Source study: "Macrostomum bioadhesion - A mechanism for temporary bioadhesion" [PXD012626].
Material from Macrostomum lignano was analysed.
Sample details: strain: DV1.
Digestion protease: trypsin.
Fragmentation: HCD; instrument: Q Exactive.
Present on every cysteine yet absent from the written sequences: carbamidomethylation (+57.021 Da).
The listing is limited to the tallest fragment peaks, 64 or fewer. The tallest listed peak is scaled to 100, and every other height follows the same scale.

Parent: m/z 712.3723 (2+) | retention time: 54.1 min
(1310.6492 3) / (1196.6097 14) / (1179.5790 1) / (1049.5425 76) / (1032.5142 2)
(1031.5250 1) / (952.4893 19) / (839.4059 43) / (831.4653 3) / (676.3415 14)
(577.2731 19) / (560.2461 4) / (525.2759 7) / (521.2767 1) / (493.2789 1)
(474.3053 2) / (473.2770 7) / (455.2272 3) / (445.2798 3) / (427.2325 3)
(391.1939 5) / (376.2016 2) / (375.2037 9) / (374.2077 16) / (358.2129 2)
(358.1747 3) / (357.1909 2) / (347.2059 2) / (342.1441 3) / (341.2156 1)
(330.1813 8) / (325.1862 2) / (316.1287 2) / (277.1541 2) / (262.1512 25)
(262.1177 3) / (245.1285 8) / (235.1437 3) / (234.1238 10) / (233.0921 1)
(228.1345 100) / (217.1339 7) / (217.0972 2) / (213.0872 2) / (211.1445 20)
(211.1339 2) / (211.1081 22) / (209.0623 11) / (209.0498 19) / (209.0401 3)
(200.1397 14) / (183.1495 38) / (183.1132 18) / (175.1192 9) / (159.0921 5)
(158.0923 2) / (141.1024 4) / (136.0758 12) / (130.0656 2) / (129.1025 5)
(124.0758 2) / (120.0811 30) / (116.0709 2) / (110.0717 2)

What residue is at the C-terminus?
R, arginine.

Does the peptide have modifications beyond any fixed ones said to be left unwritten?
None.

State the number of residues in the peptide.
Residue count: 11.

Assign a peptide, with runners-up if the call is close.
INFPIYVWESR, probability 99%

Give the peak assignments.
120.08 (imm. F), 136.08 (imm. Y), 158.09 (y1-17), 159.09 (imm. W), 175.12 (y1), 183.15 (internal PI-28), 200.14 (a2), 211.11 (b2-17), 211.14 (internal PI), 217.13 (internal FP-28), 228.13 (b2), 234.12 (internal NF-28), 245.13 (internal FP), 262.12 (internal NF), 262.15 (y2), 277.15 (internal IY), 316.13 (internal WE), 347.21 (a3), 357.19 (b3-18), 358.17 (b3-17), 358.21 (internal FPI), 374.21 (internal PIY), 375.20 (b3), 391.19 (y3), 455.23 (b4-17), 473.28 (internal PIYV), 521.28 (internal FPIY), 525.28 (y8(2+)), 560.25 (y4-17), 577.27 (y4), 676.34 (y5), 839.41 (y6), 952.49 (y7), 1031.53 (y8-18), 1032.51 (y8-17), 1049.54 (y8), 1179.58 (y9-17), 1196.61 (y9), 1310.65 (y10)

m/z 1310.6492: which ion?
Ion: y10. m/z: 1310.6492. Corresponds to the last 10 residues (NFPIYVWESR), charge 1+.